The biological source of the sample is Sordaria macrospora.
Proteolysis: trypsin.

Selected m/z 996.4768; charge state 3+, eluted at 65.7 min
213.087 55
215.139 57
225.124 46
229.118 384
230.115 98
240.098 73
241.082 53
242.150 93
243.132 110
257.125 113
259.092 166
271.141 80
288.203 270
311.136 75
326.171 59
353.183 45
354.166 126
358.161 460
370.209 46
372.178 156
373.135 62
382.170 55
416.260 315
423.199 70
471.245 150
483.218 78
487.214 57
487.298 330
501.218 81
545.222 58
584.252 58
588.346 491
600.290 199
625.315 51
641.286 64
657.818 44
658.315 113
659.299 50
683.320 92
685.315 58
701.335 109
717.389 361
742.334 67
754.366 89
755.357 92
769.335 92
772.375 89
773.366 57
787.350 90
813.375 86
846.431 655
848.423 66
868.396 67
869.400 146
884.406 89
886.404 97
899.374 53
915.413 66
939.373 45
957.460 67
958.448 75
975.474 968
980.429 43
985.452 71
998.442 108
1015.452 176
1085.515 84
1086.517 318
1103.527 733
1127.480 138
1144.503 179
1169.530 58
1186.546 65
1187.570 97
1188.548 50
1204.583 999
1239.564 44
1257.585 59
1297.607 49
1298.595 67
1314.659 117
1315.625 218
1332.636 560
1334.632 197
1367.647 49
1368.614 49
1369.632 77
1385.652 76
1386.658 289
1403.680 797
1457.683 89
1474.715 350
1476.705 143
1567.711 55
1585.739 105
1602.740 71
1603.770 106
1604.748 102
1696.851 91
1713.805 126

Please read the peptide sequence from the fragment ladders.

The precursor ion at m/z 996.4768 carries charge 3+, so its neutral mass is 2986.409 Da.

y series read C-terminus first; origin at water plus a proton (19.018):
y2 288.203: +269.185 = a gap that may be L/I + R (this step gives no order)
y3 416.260: +128.057 = Q
y4 487.298: +71.038 = A
y5 588.346: +101.048 = T
y6 717.389: +129.043 = E
y7 846.431: +129.042 = E
y8 975.474: +129.043 = E
y9 1103.527: +128.053 = Q
y10 1204.583: +101.056 = T
y11 1332.636: +128.053 = Q
y12 1403.680: +71.044 = A
y13 1474.715: +71.035 = A
The last y ion falls 1512.70 short of MH+, which corresponds to a gap of unknown composition

With a proton (1.007) as the starting point, the b ladder from the N-terminus reads:
b2 229.118: +228.111 = a gap that may be D + L/I, or E + V, or M + P (this step gives no order)
b3 358.161: +129.043 = E
b4 471.245: +113.084 = L/I
b5 600.290: +129.045 = E
b6 701.335: +101.045 = T
b7 772.375: +71.040 = A
b8 886.404: +114.029 = N
b9 1015.452: +129.048 = E
b10 1144.503: +129.051 = E
b11 1257.585: +113.082 = L/I
b12 1385.652: +128.067 = Q

Between the cleavages of b 1385.652 and y 1474.715, by the precursor mass: 128.06 = Q

Together the steps give [gap 228.111]ELETANEELQQAAQTQEEETAQ[gap 269.185], with each open stretch written as its mass. L is written for L/I.

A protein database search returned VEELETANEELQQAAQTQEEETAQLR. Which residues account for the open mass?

The gap of 228.111 is VE, calculated 228.111.
The gap of 269.185 is LR, calculated 269.185.
The peptide's calculated mass is 2986.400 Da.

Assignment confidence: 99%
Assigned peaks:
- 288.203: y2+
- 416.260: y3+
- 487.298: y4+
- 588.346: y5+
- 717.389: y6+
- 846.431: y7+
- 975.474: y8+
- 1103.527: y9+
- 1204.583: y10+
- 1332.636: y11+
- 1403.680: y12+
- 1474.715: y13+
- 1315.625: y23++
- 229.118: b2+
- 358.161: b3+
- 471.245: b4+
- 600.290: b5+
- 701.335: b6+
- 772.375: b7+
- 886.404: b8+
- 1015.452: b9+
- 1144.503: b10+
- 1257.585: b11+
- 1385.652: b12+
- 957.460: y8-H2O+
- 958.448: y8-NH3+
- 1085.515: y9-H2O+
- 1086.517: y9-NH3+
- 657.818: y11-H2O++
- 658.315: y11-NH3++
- 1386.658: y12-NH3+
- 1457.683: y13-NH3+
- 1585.739: y14-NH3+
- 1713.805: y15-NH3+
- 683.320: b6-H2O+
- 754.366: b7-H2O+
- 868.396: b8-H2O+
- 869.400: b8-NH3+
- 998.442: b9-NH3+
- 1127.480: b10-NH3+
- 1239.564: b11-H2O+
- 1367.647: b12-H2O+
- 1368.614: b12-NH3+
- 1567.711: b14-NH3+
- 215.139: int(EL-CO)
- 225.124: int(EL-H2O)
- 230.115: int(QT)
- 241.082: int(EE-H2O)
- 242.150: int(LQ)
- 243.132: int(EL)
- 257.125: int(QQ)
- 259.092: int(EE)
- 271.141: int(QAA)
- 354.166: int(EEL-H2O)
- 370.209: int(LQQ)
- 372.178: int(EEL)
- 373.135: int(NEE)
- 487.214: int(QTQE)
- 501.218: int(EELE)